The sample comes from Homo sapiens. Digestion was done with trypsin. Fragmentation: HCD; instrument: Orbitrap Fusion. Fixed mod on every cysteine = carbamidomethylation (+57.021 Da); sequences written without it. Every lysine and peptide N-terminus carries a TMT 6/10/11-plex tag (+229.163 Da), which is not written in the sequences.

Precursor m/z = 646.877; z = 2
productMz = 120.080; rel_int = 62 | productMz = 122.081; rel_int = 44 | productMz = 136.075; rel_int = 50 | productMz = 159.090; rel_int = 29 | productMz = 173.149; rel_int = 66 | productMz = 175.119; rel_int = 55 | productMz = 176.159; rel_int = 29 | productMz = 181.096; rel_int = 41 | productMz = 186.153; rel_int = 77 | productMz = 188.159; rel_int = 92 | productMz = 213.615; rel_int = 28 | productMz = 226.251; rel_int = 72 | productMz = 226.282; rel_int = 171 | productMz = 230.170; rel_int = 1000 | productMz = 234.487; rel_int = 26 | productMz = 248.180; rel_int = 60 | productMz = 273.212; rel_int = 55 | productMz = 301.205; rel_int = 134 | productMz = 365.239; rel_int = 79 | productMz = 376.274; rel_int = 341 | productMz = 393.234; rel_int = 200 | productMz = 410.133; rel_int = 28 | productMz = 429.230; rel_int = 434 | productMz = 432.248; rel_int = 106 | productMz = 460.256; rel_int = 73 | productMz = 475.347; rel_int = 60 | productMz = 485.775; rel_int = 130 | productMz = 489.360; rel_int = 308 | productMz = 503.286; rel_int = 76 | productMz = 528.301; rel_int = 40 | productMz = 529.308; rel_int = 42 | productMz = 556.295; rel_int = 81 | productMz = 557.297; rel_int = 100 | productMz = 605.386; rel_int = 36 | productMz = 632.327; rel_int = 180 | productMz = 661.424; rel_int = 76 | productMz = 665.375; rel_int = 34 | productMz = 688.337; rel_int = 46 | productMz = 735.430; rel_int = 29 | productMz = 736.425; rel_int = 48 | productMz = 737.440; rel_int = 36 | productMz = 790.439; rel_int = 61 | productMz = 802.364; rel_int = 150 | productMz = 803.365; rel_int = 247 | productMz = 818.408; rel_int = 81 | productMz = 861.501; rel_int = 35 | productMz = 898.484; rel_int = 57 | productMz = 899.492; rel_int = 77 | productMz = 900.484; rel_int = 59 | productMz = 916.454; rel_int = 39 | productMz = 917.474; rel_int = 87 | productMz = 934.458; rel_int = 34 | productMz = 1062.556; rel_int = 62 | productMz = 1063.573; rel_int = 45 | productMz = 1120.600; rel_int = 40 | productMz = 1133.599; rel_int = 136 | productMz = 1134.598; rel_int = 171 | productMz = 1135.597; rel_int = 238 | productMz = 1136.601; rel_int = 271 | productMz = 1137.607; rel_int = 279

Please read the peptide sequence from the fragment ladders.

The neutral mass calculated from the precursor m/z 646.877 and charge 2+ is 1291.739 Da.

y ions read from the C-terminal end; the starting point is water plus a proton (19.018):
y1 376.274: +357.256 = K(+229.16)
y2 475.347: +99.073 = V
y3 661.424: +186.077 = W
y5 861.501: +200.077 = possibly A + E (order not shown)
Intact peptide (MH+) less the final y ion: 431.25 = possibly A + M, or T + T, after taking off the terminal +229.16 (order not shown)

From the N-terminus, the b series, with one proton (1.007) as its origin:
b1 301.205: +300.198 = A with the terminal +229.16
b2 432.248: +131.043 = M
b3 503.286: +71.038 = A
b4 632.327: +129.041 = E
b5 818.408: +186.081 = W
b6 917.474: +99.066 = V
From the last b ion up to MH+ less water: 357.26 = K(+229.16)

The peptide that matches is AMAEWVK, with a calculated mass of 1291.736 Da.

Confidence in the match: 99%
Fragment assignments:
* 159.090 = imm W
* 230.170 = intact tag
* 273.212 = a(1)
* 301.205 = b(1)
* 376.274 = y(1)
* 432.248 = b(2)
* 475.347 = y(2)
* 503.286 = b(3)
* 632.327 = b(4)
* 661.424 = y(3)
* 818.408 = b(5)
* 861.501 = y(5)
* 917.474 = b(6)